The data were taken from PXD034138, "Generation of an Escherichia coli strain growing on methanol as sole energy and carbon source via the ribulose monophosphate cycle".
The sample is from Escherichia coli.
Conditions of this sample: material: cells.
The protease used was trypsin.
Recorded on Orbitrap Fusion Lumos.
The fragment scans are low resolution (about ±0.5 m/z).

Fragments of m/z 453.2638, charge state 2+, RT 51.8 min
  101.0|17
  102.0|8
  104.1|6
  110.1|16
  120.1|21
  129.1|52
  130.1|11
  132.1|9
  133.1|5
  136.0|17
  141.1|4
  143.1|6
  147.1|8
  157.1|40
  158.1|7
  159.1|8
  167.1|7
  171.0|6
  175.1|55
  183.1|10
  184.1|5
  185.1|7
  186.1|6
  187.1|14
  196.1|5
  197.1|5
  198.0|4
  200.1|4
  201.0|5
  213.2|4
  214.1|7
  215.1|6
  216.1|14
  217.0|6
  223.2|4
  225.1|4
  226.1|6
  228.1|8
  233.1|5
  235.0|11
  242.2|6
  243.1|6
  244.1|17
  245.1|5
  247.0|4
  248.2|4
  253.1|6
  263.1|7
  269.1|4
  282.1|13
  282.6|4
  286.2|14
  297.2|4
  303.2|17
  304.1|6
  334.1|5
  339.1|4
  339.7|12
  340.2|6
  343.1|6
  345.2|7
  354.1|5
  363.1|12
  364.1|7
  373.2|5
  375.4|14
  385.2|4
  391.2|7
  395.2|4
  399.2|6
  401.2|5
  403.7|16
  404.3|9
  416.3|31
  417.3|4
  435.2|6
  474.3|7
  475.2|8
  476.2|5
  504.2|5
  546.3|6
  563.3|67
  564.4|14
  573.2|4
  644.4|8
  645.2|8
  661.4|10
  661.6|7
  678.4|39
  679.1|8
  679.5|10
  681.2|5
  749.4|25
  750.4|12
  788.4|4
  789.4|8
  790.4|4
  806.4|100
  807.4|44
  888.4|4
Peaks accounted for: y1 +R 175.1 | y2 +K 303.2 | y3 +L 416.3 | y4 +F 563.3 | y4^2+ 282.1 | y5 +D 678.4 | y5^2+ 339.7 | y6 +A 749.4 | y6^2+ 375.4 | y7 +G 806.4 | y7^2+ 403.7 | b2 +VG 157.1 | b3 +A 228.1 | b4 +D 343.1 | y2-17 286.2 | y3-17 399.2 | y4-17 546.3 | y5-17 661.4 | y7-18 788.4 | y7-17 789.4 | a2 129.1 | a3 200.1 | imm(F) 120.1 | y3 isotope 417.3 | y4 isotope 564.4 | y6 isotope 750.4 | y7-17 isotope 790.4 | y7 isotope 807.4
Candidate sequences:
  VGADFLKR [99%]
Modified residues: none
Calculated mass: 904.5131 Da
Error: -0.0 ppm
Matched intensity: 56%
Bonds covered: 7 of 7
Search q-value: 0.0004
Measured neutral mass: 904.513 Da